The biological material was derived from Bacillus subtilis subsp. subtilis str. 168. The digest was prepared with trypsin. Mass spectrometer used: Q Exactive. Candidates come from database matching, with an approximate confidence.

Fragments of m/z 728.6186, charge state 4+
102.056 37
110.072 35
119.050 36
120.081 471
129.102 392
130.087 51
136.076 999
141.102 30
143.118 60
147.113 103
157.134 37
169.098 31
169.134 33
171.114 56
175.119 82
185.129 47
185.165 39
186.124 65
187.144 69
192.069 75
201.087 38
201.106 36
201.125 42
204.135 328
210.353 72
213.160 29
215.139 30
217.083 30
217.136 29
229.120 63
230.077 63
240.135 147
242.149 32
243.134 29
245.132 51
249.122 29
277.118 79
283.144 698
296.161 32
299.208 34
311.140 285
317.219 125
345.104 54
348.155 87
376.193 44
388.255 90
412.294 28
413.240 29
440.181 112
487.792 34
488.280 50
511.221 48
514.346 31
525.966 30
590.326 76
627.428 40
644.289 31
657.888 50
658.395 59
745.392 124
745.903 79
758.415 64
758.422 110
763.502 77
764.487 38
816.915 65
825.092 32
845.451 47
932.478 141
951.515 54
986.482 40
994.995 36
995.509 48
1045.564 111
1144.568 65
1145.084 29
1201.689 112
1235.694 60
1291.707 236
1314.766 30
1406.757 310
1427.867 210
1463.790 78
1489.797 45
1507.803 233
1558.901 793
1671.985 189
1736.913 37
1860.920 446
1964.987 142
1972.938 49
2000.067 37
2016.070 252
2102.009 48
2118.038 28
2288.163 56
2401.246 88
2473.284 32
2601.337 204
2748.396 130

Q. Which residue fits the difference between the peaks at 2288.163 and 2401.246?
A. The interval measures 113.083 and matches leucine or isoleucine (L/I), residue mass 113.084.

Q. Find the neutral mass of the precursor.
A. (m/z − 1.00728) × 4 = 2910.445 Da.

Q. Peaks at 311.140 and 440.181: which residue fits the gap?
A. Between the peaks lies a gap of 129.041, matching glutamate (E), for which the residue mass is 129.043.

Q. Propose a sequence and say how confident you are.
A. YFEALGLEKPMPEDGYRGEDIIAIGK
Estimated probability: 0.99

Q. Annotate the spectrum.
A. imm. E = 102.056, imm. F = 120.081, y1-18 = 129.102, y1-17 = 130.087, imm. Y = 136.076, int LG-28 = 143.118, y1 = 147.113, int AL-28 = 157.134, int LG = 171.114, int AL = 185.129, y2-18 = 186.124, int EA = 201.087, int DI-28 = 201.125, y2 = 204.135, int LE-28 = 215.139, int DI = 229.120, int ALG = 242.149, int LE = 243.134, int FE-28 = 249.122, int FE = 277.118, a2 = 283.144, y3-18 = 299.208, b2 = 311.140, y3 = 317.219, int FEA = 348.155, y4 = 388.255, int LGLE = 413.240, b3 = 440.181, b4 = 511.221, y15^2 = 816.915, y12 = 1291.707, y17 = 1860.920, y19 = 2118.038, y21 = 2288.163, y22 = 2401.246, y24 = 2601.337, y25 = 2748.396

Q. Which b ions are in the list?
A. b2, b3 and b4.

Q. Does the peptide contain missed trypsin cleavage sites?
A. 1, C-terminal to R17.

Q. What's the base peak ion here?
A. The ion at m/z 136.076 is imm. Y, corresponding to the immonium ion of tyrosine.

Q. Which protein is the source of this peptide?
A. Arginine--tRNA ligase (argS, P46906), residues 187 to 212.